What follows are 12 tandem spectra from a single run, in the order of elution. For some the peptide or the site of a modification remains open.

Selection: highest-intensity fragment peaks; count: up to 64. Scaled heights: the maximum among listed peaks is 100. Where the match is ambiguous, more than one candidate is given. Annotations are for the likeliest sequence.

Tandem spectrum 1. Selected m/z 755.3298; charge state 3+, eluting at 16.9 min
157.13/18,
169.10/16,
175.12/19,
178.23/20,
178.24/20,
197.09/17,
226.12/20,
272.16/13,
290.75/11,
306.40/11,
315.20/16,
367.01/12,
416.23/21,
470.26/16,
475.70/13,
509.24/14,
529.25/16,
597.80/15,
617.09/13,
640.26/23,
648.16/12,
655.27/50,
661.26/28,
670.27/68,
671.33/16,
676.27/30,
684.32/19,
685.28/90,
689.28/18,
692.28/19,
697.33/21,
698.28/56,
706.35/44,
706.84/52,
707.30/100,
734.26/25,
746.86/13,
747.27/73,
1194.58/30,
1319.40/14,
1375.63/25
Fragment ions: none made
Sequence: no confident match
Neutral mass: 2262.968 Da

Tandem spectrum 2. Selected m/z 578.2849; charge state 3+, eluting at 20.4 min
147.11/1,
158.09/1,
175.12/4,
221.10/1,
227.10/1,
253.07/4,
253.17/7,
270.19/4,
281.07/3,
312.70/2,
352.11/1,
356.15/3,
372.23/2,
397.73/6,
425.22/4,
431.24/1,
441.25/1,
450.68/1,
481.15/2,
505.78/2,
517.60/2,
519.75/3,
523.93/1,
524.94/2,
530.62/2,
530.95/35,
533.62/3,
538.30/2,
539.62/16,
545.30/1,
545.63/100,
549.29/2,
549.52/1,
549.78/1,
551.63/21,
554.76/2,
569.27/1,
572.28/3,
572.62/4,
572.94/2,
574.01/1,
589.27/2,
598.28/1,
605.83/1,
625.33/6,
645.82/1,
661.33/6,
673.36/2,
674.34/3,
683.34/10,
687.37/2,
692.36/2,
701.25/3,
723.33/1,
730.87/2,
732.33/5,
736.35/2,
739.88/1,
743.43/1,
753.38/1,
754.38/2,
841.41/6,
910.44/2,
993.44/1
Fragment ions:
- 175.12: y1 +R
- 425.22: y3 +YS
- 538.30: y4 +I
- 625.33: y5 +S
- 754.38: y6 +E
- 841.41: y7 +S
- 732.33: y12++
- 270.19: b2 +LR
- 312.70: b5++ +PTR
- 554.76: b9++
- 598.28: b10++ +S
- 736.35: b12++ +IY
- 158.09: y1-NH3
- 910.44: y8-H2O
- 683.34: y12-H3PO4++
- 723.33: y12-H2O++
- 253.17: b2-NH3
- 397.73: b7-H3PO4++
- 441.25: b8-H3PO4++
- 505.78: b9-H3PO4++
- 549.29: b10-H3PO4++
- 589.27: b10-H2O++
- 605.83: b11-H3PO4++
- 645.82: b11-H2O++
- 687.37: b12-H3PO4++
- 730.87: b13-H3PO4++
- 545.63: precursor-H3PO4+++
- 572.28: precursor-H2O+++
- 572.62: precursor-NH3+++
Sequence: LRPTRT(ph)SSESIYSR
Confidence: highly likely, 90%
Calculated mass: 1731.8305 Da; Bond coverage: 9 of 13; Neutral mass: 1731.833 Da

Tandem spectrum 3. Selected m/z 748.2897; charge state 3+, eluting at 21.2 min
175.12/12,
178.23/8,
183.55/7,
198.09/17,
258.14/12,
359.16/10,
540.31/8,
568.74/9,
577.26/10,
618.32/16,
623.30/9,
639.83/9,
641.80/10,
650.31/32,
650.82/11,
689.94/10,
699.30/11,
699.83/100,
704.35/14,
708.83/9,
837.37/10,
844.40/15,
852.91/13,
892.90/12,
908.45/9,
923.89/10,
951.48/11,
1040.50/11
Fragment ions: none made
Sequence: unidentified
Neutral mass: 2241.847 Da

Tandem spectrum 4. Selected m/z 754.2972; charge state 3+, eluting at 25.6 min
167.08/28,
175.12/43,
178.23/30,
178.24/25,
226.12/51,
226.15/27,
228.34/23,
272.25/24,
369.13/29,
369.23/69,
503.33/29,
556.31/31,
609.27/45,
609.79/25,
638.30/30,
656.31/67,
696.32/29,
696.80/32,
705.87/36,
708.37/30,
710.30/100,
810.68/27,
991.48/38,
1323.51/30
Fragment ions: none made
Sequence: unknown
Neutral mass: 2259.870 Da

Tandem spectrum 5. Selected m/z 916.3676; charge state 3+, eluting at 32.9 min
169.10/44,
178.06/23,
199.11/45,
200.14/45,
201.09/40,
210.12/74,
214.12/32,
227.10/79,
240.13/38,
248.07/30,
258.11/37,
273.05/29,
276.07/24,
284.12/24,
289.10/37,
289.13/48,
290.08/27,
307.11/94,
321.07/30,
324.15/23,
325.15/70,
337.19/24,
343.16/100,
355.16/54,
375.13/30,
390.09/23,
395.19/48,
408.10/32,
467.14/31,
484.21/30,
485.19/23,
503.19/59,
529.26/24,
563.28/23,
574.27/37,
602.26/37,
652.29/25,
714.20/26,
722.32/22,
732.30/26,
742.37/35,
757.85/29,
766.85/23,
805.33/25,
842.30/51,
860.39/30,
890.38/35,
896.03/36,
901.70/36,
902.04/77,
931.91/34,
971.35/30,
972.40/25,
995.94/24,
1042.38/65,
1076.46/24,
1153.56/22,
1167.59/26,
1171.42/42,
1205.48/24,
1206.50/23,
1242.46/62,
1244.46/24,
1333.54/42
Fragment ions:
- 201.09: b2 +EA
- 395.19: b4 +PP
- 652.29: b7 +GAE
- 890.38: y7-H3PO4
- 971.35: y7-NH3
Sequence: EAPPGAEAQT(ph)MVGPVEDPC(cam)M(ox)S(ph)ERI
Confidence: less likely, 35%
Neutral mass: 2746.081 Da

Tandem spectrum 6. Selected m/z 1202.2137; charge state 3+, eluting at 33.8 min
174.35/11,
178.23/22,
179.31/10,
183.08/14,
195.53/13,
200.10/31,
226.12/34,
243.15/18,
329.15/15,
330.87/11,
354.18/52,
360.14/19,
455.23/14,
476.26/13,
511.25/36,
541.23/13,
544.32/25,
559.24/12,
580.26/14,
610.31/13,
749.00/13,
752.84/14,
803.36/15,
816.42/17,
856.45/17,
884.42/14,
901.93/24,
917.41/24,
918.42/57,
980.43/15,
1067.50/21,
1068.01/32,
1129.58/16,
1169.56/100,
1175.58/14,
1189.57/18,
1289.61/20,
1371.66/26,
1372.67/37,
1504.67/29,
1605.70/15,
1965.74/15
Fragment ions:
- 918.42: y8
- 1504.67: y14
- 752.84: y14++
- 1605.70: y15 +T
- 803.36: y15++
- 200.10: b2 +AQ
- 329.15: b3 +E
- 559.24: b5 +ET
- 183.08: b2-NH3
- 541.23: b5-H2O
- 1169.56: precursor-H3PO4+++
- 226.12: PAG internal
- 354.18: PQQ internal
- 360.14: EET internal
- 455.23: TPQQ internal
- 511.25: PEAAAA internal
Sequence: AQEETPQQPEAAAAVTT(ph)PVTPAGHSHPETNSNEK
Confidence: about even, 40%
Alternatives: AQEETPQQPEAAAAVT(ph)TPVTPAGHSHPETNSNEK, less likely, 10%
Neutral mass: 3603.619 Da

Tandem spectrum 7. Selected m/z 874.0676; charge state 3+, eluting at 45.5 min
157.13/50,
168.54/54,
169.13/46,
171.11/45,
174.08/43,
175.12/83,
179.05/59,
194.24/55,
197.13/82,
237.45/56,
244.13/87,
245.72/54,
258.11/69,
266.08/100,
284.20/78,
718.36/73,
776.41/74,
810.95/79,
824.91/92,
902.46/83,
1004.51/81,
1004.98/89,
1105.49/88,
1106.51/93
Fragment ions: none made
Sequence: not identified
Neutral mass: 2619.181 Da

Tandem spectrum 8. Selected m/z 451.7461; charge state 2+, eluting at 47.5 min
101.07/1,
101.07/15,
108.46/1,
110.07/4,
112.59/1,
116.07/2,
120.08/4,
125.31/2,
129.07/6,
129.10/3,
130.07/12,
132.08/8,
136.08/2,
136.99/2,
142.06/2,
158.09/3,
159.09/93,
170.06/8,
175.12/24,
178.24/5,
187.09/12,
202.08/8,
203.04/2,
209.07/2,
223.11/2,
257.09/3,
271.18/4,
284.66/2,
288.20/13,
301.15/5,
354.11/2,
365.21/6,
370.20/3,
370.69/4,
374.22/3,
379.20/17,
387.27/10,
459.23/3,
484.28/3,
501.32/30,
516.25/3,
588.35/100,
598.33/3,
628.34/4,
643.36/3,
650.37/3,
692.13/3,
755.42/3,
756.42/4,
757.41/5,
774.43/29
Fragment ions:
- 175.12: y1 +R
- 288.20: y2 +L
- 387.27: y3 +V
- 501.32: y4 +N
- 588.35: y5 +S
- 774.43: y6 +W
- 129.07: b2 +GA
- 158.09: y1-NH3
- 271.18: y2-NH3
- 484.28: y4-NH3
- 756.42: y6-H2O
- 379.20: y6-NH3++
- 101.07: a2
- 202.08: SN internal
- 301.15: SNV internal
- 159.09: Imm-W
Sequence: GAWSNVLR
Confidence: highly likely, 95%
Calculated mass: 901.4770 Da; Bond coverage: 6 of 7; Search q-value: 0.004; Neutral mass: 901.478 Da

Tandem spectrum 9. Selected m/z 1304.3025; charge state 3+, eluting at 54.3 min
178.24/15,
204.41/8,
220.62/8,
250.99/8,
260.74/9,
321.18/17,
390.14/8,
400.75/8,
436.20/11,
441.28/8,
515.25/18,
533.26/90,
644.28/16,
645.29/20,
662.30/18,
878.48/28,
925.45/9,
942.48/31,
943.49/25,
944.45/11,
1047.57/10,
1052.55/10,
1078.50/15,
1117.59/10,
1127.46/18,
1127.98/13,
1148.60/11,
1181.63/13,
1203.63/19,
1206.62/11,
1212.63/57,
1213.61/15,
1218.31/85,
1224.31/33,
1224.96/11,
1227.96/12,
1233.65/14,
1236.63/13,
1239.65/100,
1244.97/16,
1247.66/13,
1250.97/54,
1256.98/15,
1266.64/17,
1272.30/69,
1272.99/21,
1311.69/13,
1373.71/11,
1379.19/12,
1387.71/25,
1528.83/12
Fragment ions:
- 321.18: y3 +SSK
- 436.20: y4 +D
- 533.26: y5 +P
- 662.30: y6 +E
- 1148.60: y11
- 1373.71: y13 +PQ
- 1387.71: y25++
- 390.14: b3 +M(ox)NQ
- 515.25: y5-H2O
- 644.28: y6-H2O
- 1203.63: y22-NH3++
- 1379.19: y25-NH3++
- 942.48: b8-H3PO4
Sequence: M(ox)NQLLSRT(ph)PALS(ph)PQRPLTTQQPQSGTLKEPDSSK
Confidence: less likely, 35%
Alternatives: M(ox)NQLLS(ph)RTPALS(ph)PQRPLTTQQPQSGTLKEPDSSK, less likely, 20%; M(ox)NQLLSRT(ph)PALSPQRPLTT(ph)QQPQSGTLKEPDSSK, less likely, 5%; M(ox)NQLLS(ph)RT(ph)PALSPQRPLTTQQPQSGTLKEPDSSK, less likely, 5%
Neutral mass: 3909.886 Da

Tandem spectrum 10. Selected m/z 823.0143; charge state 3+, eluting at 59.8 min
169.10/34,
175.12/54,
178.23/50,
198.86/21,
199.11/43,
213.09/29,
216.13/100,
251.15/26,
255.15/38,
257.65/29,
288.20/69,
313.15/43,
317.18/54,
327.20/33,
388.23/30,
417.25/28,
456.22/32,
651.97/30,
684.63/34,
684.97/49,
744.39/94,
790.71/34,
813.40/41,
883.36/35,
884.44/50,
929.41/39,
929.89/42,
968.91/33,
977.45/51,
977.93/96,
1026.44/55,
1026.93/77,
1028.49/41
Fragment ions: none made
Sequence: no peptide assigned
Neutral mass: 2466.021 Da

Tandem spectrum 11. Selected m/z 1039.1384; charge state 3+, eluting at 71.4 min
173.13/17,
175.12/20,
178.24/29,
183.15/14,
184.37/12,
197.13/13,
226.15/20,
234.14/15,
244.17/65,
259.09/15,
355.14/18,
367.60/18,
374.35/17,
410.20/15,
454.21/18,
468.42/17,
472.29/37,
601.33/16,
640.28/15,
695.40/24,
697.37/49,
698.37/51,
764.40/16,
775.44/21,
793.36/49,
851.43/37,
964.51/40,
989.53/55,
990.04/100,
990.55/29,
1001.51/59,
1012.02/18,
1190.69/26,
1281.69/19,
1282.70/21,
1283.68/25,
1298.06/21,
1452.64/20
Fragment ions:
- 175.12: y1 +R
- 472.29: y4 +PVT
- 601.33: y5 +E
- 764.40: y6 +Y
- 851.43: y7 +S
- 964.51: y8 +L
- 1190.69: y10 +LI
- 1001.51: y17++
Sequence: EQS(ph)EQETSDPERGQEDLILSYEPVTR
Confidence: about even, 40%
Alternatives: EQSEQETS(ph)DPERGQEDLILSYEPVTR, less likely, 30%; EQSEQET(ph)SDPERGQEDLILSYEPVTR, less likely, 20%
Protein: Discs large MAGUK scaffold protein 2 (Dlg2, E9Q2L2); Neutral mass: 3114.393 Da

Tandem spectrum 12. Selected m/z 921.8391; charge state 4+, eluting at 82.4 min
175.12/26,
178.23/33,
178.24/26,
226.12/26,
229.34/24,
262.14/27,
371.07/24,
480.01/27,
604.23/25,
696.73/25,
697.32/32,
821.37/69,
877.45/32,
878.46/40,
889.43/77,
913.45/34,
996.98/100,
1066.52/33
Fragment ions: none made
Sequence: no confident match
Neutral mass: 3683.327 Da

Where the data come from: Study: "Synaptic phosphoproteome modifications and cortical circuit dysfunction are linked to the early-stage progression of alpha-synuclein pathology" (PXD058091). The analysed material came from Mus musculus. Recorded for this sample: strain: C57; material: sensorimotor cortex homogenate; treatment: alpha-synuclein preformed fibrils; time: 3 months post-injection; extract: phosphopeptide enrichment (PolyMAC). Protease: trypsin. Spectra were acquired by HCD fragmentation; the instrument was Orbitrap Fusion Lumos.